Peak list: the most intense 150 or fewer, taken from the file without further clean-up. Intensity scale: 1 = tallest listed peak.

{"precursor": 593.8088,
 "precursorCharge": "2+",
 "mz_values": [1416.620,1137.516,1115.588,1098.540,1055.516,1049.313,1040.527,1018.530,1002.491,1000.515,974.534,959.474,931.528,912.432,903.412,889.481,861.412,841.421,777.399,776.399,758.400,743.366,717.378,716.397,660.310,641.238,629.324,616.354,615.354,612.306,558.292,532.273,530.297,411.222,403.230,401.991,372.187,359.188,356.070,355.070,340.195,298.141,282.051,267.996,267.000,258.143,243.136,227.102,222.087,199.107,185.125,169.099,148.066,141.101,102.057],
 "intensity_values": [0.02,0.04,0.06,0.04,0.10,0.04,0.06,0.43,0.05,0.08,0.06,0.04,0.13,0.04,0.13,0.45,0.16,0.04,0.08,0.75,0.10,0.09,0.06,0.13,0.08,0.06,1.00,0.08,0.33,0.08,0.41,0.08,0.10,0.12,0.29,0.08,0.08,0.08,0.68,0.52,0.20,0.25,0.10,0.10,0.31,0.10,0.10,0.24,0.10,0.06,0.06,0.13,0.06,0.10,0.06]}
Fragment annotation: 141.101 -> a2+; 169.099 -> b2+; 199.107 -> internal PE-CO; 227.102 -> internal PE; 243.136 -> internal EL; 258.143 -> y2-NH3+; 298.141 -> b3+; 403.230 -> y4+; 411.222 -> b4+; 530.297 -> a5+; 532.273 -> y5+; 558.292 -> b5+; 612.306 -> y6-NH3+; 629.324 -> y6+; 758.400 -> y7-H2O+; 776.399 -> y7+; 777.399 -> y7+ isotope; 841.421 -> b8+; 889.481 -> y8+; 912.432 -> b9+; 1000.515 -> y9-H2O+; 1018.530 -> y9+; 1040.527 -> b10+; 1098.540 -> y10-NH3+; 1115.588 -> y10+
Peptide: APELFPEGAQK (prob. 99%)
Modified residues: none
Elemental formula: C54H83N13O17
Theoretical neutral mass: 1185.6030 Da
Share of listed intensity explained: 56%

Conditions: In terms of species, the sample is from Sus scrofa domesticus. Conditions of this sample: material: spermatozoa. Digestion enzyme: trypsin. Acquisition was done on TripleTOF 5600.